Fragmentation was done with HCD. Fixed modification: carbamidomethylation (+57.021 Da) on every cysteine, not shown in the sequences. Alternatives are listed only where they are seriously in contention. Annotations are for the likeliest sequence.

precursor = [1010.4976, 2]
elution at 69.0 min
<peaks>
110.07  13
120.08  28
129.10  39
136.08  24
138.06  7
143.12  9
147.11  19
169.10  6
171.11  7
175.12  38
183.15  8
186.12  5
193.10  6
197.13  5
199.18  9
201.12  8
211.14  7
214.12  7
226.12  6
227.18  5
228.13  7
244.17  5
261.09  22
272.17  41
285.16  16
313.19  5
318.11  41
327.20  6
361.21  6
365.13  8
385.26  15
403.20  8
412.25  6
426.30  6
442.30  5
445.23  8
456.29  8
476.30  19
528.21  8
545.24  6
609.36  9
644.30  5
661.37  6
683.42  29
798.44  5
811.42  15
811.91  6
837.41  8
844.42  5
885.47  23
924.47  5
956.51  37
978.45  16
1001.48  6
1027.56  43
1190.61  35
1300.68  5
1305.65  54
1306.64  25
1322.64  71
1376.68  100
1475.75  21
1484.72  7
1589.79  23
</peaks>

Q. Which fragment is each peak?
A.
mz,ion
175.12,y1+
272.17,y2+
385.26,y3+
456.29,y4+
683.42,y6+
798.44,y7+
885.47,y8+
956.51,y9+
1027.56,y10+
1190.61,y11+
1305.65,y12+
1376.68,y13+
1475.75,y14+
1589.79,y15+
261.09,b2+
318.11,b3+
545.24,b5+
644.30,b6+
528.21,b5-NH3+
1001.48,p-H2O++
143.12,int GL-CO
171.11,int GL
183.15,int LP-CO
186.12,int NV-CO
211.14,int LP
214.12,int NV
228.13,int LN
285.16,int GLN
327.20,int LNV
412.25,int QVAL
136.08,Y immonium

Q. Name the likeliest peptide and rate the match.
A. MEGLNVADYAASDQVALPR, confident, 99%

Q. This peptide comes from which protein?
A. Zinc finger CCCH domain-containing protein 7B (ZC3H7B, Q9UGR2), residues 60 to 78.

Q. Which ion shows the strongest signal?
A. Assignment for m/z 1376.68: y13+, i.e. the last 13 residues (ADYAASDQVALPR), charge 1+.

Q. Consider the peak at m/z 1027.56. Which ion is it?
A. The ion observed at m/z 1027.56 is y10+. It represents the last 10 residues (AASDQVALPR), charge 1+.